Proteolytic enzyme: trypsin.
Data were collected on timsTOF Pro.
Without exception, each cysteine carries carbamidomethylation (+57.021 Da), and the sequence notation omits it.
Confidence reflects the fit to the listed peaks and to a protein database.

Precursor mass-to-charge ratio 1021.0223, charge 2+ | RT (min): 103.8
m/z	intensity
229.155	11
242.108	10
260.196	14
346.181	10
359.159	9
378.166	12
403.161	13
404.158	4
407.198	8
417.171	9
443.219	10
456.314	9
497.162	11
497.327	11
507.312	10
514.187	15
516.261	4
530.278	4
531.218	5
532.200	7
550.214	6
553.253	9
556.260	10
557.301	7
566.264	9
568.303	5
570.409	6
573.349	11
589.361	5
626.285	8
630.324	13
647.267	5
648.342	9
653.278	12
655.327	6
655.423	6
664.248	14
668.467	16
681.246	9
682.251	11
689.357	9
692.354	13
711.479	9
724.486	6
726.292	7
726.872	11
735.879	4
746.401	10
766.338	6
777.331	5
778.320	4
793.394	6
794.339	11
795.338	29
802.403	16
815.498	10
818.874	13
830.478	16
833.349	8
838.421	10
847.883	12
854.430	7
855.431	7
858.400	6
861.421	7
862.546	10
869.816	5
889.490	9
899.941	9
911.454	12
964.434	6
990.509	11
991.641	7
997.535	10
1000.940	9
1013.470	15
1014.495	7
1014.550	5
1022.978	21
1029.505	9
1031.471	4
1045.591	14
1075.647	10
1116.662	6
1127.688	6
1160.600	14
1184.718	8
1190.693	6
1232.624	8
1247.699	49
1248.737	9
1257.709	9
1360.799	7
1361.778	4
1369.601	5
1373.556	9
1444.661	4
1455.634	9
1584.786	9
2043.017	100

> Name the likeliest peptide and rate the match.
DGFTEMLGDLFM(ox)VLPVIK
Estimated confidence: 99%

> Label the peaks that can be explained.
1247.699 -> y11, 668.467 -> y6, 260.196 -> y2, 403.161 -> b4-H2O, 794.339 -> b7, 1075.647 -> y9, 746.401 -> y13(2+), 815.498 -> y7, 456.314 -> y4, 681.246 -> b6, 1373.556 -> b12, 833.349 -> b8-H2O, 1360.799 -> y12, 532.200 -> b5-H2O, 550.214 -> b5, 1190.693 -> y10, 766.338 -> a7